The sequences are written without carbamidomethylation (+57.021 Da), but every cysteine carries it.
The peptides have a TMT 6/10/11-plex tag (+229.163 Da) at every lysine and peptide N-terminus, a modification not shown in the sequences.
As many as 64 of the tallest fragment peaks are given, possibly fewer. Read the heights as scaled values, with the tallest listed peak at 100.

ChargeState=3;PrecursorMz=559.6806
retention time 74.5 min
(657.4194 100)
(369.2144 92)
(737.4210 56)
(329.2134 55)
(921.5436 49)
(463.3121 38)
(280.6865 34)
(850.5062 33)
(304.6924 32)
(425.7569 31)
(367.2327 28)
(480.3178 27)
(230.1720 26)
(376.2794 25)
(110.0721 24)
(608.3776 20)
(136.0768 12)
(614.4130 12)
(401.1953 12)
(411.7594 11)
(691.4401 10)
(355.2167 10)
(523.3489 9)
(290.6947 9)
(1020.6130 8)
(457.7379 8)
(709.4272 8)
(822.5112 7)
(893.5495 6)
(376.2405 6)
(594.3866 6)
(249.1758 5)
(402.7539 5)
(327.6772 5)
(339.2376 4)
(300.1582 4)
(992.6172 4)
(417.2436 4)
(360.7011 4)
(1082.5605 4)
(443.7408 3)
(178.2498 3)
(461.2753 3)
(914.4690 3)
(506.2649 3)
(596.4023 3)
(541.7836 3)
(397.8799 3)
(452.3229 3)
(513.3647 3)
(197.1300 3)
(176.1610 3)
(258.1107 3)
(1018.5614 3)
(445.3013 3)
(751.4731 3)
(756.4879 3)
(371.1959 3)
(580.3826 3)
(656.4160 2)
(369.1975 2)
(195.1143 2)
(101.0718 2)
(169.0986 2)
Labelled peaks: 376.2794: y1+; 463.3121: y2+; 280.6865: y3++; 657.4194: y4+; 329.2134: y4++; 756.4879: y5+; 367.2327: b1+; 480.3178: b2+; 608.3776: b3+; 304.6924: b3++; 737.4210: b4+; 369.2144: b4++; 850.5062: b5+; 425.7569: b5++; 921.5436: b6+; 461.2753: b6++; 1020.6130: b7+; 445.3013: y2-H2O+; 360.7011: b4-NH3++; 417.2436: b5-NH3++; 339.2376: a1+; 452.3229: a2+; 580.3826: a3+; 709.4272: a4+; 822.5112: a5+; 893.5495: a6+; 992.6172: a7+; 195.1143: int. PP; 197.1300: int. VP; 258.1107: int. QE; 371.1959: int. LQE; 101.0718: immonium Q; 110.0721: immonium H; 230.1720: whole tag
Top candidate: HLQELAVPPSK
Certainty: 0.99
Mods: only the fixed ones | Mass error: +10.3 ppm | Share of listed intensity explained: 82% | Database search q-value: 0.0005 | Organism: Desulfitobacterium hafniense | Neutral mass: 1676.020 Da | Stretches of unproven order: none

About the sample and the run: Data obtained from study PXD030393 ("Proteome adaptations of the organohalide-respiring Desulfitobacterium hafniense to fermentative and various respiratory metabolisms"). In terms of species, the sample is from Desulfitobacterium hafniense DCB-2. Experimental condition: strain: DCB-2; material: cells; extract: OFF-Gel peptide fraction; fraction: 09. Enzymatic digestion was performed using trypsin. Instrument: Orbitrap Fusion Lumos; fragmentation: HCD.